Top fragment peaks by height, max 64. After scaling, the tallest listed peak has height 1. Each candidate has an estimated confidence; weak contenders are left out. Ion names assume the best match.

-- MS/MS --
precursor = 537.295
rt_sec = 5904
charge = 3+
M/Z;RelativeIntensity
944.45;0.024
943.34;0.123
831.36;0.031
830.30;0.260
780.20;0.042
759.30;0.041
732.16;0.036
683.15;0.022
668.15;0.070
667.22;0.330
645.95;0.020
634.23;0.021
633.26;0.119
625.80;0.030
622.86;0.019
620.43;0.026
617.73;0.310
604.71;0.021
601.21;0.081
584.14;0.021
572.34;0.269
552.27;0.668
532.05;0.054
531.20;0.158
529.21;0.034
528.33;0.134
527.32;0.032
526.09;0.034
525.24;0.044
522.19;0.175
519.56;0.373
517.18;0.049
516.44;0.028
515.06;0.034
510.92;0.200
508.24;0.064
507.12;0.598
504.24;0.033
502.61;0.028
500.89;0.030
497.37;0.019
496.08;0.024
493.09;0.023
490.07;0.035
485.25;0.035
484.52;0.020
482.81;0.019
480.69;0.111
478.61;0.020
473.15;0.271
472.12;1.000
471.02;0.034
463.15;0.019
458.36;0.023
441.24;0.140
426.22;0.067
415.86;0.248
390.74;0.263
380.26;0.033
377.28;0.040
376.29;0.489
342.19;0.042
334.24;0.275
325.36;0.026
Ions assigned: 334.24 -> y3 2+, 376.29 -> y1, 377.28 -> y1 M+1, 390.74 -> y4 2+, 415.86 -> b6 2+, 472.12 -> b7 2+, 507.12 -> y2, 508.24 -> y2 M+1, 552.27 -> b8 2+, 617.73 -> b9 2+, 633.26 -> y9 2+, 667.22 -> y3, 668.15 -> y3 M+1, 759.30 -> b5, 780.20 -> y4, 830.30 -> b6, 831.36 -> b6 M+1, 943.34 -> b7, 944.45 -> b7 M+1
Peptide: [+229.1629]-DVDSLALC[+57.0215]MK[+229.1629]
Confidence: 99%
Modified residues: a TMT 6/10/11-plex tag on the N-terminus, carbamidomethylation on C8 and a TMT 6/10/11-plex tag on K10
Formula: C63[13C]8H122N14[15N]2O21S2
Calculated mass: 1608.8621 Da
Intensity explained: 63%
Backbone bonds with an ion: 6 of 9
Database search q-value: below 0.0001
Protein's organism: Mus musculus
Precursor neutral mass: 1608.863 Da

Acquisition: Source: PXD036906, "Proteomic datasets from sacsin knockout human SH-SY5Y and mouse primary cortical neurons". The sample analysed here came from Mus musculus. The digest was prepared with trypsin. These are CID spectra. Fragment masses are of low resolution, good to about 0.5 m/z.